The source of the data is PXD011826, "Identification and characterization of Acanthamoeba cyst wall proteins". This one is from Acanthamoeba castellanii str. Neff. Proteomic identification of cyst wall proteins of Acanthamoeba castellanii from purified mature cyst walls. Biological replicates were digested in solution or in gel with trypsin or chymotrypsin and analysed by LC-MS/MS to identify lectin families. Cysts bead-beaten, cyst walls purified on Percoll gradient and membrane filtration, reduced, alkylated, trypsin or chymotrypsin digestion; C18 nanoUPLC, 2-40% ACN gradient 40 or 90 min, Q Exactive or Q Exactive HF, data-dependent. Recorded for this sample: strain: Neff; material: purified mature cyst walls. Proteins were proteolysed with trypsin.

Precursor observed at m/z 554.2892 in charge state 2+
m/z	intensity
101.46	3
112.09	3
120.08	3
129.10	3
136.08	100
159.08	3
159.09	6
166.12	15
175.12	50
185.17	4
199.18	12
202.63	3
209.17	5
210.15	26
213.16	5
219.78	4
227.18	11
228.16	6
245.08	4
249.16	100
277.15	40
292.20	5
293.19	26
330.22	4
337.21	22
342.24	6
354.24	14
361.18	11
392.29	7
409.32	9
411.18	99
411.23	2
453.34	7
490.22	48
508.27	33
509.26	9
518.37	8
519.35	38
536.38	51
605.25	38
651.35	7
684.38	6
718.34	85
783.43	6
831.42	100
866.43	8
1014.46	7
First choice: YLILDEADR (0.99)
From protein: RNA helicase (ACA1_110090, L8HIH0)
Protein's organism: Acanthamoeba castellanii
Observed mass: 1106.564 Da
Residues whose order the peaks leave open: Y1-L2, A7-D8
Peak assignments:
112.09,imm. R-NH3
136.08,imm. Y
175.12,y_1
199.18,int. LI-CO
227.18,int. LI
245.08,int. DE
249.16,a_2
277.15,b_2
361.18,y_3
490.22,y_4
605.25,y_5
718.34,y_6
831.42,y_7